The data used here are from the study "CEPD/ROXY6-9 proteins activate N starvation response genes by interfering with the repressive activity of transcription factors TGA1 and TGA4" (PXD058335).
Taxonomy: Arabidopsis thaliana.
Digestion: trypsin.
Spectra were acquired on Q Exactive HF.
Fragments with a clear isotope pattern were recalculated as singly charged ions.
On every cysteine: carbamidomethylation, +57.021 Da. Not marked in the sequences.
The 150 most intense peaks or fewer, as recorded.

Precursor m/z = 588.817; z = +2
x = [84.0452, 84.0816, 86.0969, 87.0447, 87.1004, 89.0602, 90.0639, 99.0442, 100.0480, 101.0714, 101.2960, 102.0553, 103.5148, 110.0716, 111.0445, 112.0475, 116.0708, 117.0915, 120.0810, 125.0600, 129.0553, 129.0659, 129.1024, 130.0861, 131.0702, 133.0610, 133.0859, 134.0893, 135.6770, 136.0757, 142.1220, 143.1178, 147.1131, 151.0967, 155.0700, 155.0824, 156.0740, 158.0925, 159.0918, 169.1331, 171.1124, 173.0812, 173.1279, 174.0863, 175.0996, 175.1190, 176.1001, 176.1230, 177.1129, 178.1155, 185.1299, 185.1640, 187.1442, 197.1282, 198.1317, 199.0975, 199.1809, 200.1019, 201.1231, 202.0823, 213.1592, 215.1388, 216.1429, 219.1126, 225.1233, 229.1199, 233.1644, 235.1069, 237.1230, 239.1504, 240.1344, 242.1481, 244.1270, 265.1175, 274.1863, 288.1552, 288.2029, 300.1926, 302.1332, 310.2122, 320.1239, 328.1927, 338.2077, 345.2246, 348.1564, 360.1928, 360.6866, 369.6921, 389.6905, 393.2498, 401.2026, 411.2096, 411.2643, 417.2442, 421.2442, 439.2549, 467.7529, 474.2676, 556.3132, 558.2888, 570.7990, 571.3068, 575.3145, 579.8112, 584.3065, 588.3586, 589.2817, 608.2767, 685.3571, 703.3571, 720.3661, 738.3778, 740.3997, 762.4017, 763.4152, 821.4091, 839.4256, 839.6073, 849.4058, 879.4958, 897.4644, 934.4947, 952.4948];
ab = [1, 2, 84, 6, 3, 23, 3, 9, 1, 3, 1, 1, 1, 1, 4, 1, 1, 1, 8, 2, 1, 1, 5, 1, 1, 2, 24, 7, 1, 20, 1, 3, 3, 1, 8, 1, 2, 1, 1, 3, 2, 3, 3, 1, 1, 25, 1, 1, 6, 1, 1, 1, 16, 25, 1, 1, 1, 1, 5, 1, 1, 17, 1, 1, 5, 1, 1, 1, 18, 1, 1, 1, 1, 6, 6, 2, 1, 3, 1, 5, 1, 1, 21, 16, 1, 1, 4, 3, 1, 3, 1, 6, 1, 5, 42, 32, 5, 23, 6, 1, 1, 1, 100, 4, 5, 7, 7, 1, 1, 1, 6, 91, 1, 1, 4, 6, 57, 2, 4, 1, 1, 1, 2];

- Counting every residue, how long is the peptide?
  A total of 10 residues.

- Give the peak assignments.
  - y1, 175.1190
- y2, 274.1863
- y3, 345.2246
- y4, 474.2676
- y5, 575.3145
- y6, 738.3778
- y6++, 369.6921
- y7, 839.4256
- b2, 225.1233
- b3, 338.2077
- b4, 439.2549
- y1-NH3, 158.0925
- y5-NH3, 558.2888
- y6-H2O, 720.3661
- y6-H2O++, 360.6866
- y7-H2O, 821.4091
- y7-H2O++, 411.2096
- y8-H2O, 934.4947
- y8-H2O++, 467.7529
- b4-H2O, 421.2442
- b5-H2O, 584.3065
- b6-H2O, 685.3571
- a1, 84.0452
- a2, 197.1282
- a3, 310.2122
- prec-H2O++, 579.8112
- AV-CO internal, 143.1178
- AV internal, 171.1124
- LT-CO internal, 187.1442
- LT internal, 215.1388
- TY-CO internal, 237.1230
- TY internal, 265.1175
- TEA internal, 302.1332
- TEAV internal, 401.2026
- Imm-L/I, 86.0969
- Imm-Q, 101.0714
- Imm-E, 102.0553
- Imm-Y, 136.0757
- Imm-L/I isotope, 87.1004
- y1 isotope, 176.1230
- a2 isotope, 198.1317
- LT internal isotope, 216.1429

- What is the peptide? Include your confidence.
  [Gln->pyro-Glu]-QILTYTEAVR (high, 99%)

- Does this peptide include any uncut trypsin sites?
  Missed cleavages: none.

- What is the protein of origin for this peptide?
  Uncharacterized protein (At5g28740, A0A178ULT4), residues 402 to 411; it is shared, with other genes numbering 3.